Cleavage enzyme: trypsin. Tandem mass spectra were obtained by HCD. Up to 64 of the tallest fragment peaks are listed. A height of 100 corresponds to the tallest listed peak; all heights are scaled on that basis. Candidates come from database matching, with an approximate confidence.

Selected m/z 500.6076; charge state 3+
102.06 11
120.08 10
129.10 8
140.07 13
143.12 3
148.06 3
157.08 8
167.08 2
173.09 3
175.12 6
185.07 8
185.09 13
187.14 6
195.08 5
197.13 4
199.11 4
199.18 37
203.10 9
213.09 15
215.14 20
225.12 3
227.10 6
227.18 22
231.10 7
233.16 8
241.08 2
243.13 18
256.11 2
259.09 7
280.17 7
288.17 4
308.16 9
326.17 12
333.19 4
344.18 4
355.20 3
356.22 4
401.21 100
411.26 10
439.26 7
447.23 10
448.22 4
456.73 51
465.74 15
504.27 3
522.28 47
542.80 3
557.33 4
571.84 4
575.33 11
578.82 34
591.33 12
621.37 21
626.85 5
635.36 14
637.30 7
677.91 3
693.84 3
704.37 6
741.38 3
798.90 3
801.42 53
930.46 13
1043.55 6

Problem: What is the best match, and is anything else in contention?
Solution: ETLIIEPEKNASR
Estimated probability: 0.99

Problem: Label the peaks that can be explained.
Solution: 401.21 y7++, 801.42 y7, 456.73 y8-H2O++, 522.28 y9++, 199.18 internal-LI-CO, 578.82 y10++, 227.18 internal-LI, 215.14 internal-TL, 243.13 internal-IE, 213.09 b2-H2O, 465.74 y8++, 635.36 y11++, 930.46 y8, 326.17 b3-H2O, 575.33 y5, 102.06 a1, 447.23 y4, 203.10 a2, 231.10 b2, 439.26 b4-H2O, 704.37 y6, 187.14 internal-TL-CO, 1043.55 y9, 175.12 y1, 227.10 internal-EP, 626.85 y11-NH3++, 333.19 y3, 344.18 b3, 356.22 internal-IIE, 288.17 y5++, 199.11 internal-EP-CO, 197.13 internal-TL-H2O, 225.12 internal-IE-H2O, 355.20 internal-PEK